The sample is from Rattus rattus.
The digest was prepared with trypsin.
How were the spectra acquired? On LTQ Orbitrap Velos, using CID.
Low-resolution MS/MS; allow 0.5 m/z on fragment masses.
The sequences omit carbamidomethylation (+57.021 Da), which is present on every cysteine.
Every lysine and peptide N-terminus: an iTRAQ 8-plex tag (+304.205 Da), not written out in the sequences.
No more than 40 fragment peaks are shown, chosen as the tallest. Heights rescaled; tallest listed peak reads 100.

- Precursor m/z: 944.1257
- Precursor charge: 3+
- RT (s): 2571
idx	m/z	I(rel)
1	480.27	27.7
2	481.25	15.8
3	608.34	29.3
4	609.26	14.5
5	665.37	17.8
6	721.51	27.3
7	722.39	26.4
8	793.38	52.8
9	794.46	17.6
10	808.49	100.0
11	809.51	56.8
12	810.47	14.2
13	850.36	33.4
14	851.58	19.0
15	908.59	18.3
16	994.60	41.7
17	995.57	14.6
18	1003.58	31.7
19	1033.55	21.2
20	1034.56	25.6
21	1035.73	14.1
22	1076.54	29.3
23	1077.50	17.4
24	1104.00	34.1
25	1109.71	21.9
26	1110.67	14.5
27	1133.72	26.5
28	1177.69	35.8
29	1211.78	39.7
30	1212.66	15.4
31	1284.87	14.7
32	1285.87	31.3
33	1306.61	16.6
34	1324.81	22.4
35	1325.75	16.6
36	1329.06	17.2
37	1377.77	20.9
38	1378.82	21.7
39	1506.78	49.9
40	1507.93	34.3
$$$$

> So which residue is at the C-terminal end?
Arginine, R.

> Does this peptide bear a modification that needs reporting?
No, none.

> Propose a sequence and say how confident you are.
GDTSGAGPETSLEGGTDSVSLQAFSR
P(correct): 0.99
Lower-ranked matches: none close

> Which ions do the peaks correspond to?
{"y7": 808.49, "y7 isotope": 809.51, "b6": 793.38, "b13": 1506.78, "y9": 994.60, "b23++": 1211.78, "y24++ or b10": 1177.69, "b13 isotope": 1507.93, "b7": 850.36, "y5": 608.34, "b9": 1076.54, "y4": 480.27, "y6": 721.51, "y13": 1324.81, "y10": 1109.71, "b12 isotope": 1378.82, "b12": 1377.77, "b4": 665.37, "b6 isotope": 794.46, "b9 isotope": 1077.50, "b25++": 1329.06, "y13 isotope": 1325.75, "y9 isotope": 995.57, "y10 isotope": 1110.67, "y5 isotope": 609.26}

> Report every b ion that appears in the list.
b4, b6, b7, b9, b12, b13, b23 and b25.